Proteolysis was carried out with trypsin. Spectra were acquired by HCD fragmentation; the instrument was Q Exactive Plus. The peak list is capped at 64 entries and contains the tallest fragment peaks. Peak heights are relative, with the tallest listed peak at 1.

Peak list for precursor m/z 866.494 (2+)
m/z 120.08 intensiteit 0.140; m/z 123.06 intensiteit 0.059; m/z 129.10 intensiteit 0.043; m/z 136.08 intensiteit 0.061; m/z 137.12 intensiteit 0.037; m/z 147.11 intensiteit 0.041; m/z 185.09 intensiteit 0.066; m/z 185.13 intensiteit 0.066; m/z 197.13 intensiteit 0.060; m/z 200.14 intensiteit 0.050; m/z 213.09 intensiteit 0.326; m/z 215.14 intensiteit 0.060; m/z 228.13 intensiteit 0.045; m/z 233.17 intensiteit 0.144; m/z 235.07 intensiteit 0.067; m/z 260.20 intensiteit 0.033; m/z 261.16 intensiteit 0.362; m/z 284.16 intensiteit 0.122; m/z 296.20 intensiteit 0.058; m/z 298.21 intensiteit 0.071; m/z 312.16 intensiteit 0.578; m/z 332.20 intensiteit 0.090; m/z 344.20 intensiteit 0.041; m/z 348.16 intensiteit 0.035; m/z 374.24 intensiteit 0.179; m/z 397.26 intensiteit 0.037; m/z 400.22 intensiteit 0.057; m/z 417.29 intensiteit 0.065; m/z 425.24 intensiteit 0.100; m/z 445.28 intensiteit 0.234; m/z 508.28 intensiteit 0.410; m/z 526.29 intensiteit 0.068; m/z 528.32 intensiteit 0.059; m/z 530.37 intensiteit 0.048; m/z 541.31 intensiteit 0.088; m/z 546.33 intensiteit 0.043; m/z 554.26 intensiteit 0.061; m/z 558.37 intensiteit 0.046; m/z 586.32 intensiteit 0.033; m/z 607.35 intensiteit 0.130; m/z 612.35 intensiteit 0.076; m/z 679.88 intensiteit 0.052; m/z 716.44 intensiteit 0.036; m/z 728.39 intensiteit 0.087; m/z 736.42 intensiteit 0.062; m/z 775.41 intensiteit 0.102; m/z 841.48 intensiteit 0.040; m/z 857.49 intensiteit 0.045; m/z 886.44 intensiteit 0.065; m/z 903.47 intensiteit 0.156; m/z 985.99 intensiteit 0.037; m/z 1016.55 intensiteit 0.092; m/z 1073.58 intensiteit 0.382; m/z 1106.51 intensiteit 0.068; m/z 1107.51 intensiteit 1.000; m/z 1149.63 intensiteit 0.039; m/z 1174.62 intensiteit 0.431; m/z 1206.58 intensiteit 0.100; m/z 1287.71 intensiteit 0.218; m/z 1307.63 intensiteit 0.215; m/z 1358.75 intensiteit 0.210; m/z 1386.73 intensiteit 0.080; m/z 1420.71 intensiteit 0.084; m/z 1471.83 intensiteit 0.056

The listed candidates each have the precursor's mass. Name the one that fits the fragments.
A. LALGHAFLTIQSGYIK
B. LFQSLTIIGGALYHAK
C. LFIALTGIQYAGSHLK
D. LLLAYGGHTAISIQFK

C: LFIALTGIQYAGSHLK. Matches among the b and y ions: 4 for A, 4 for B, 20 for C and 1 for D.

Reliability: very strong, 99%
Interpreted peaks: imm F 120.08 | y1-H2O 129.10 | imm Y 136.08 | y1 147.11 | IA internal 185.13 | LT-H2O internal 197.13 | LT internal 215.14 | a2 233.17 | y2 260.20 | b2 261.16 | IAL internal 298.21 | FIA internal 332.20 | b3 374.24 | y3 397.26 | TGIQ internal 400.22 | a4 417.29 | b4 445.28 | a5 530.37 | y5 541.31 | b5 558.37 | y6 612.35 | y13^2 679.88 | b7 716.44 | y14^2 736.42 | y7 775.41 | parent-H2O^2 857.49 | y8-NH3 886.44 | y8 903.47 | y9 1016.55 | y10 1073.58 | y11 1174.62 | y12 1287.71 | y13 1358.75 | y14 1471.83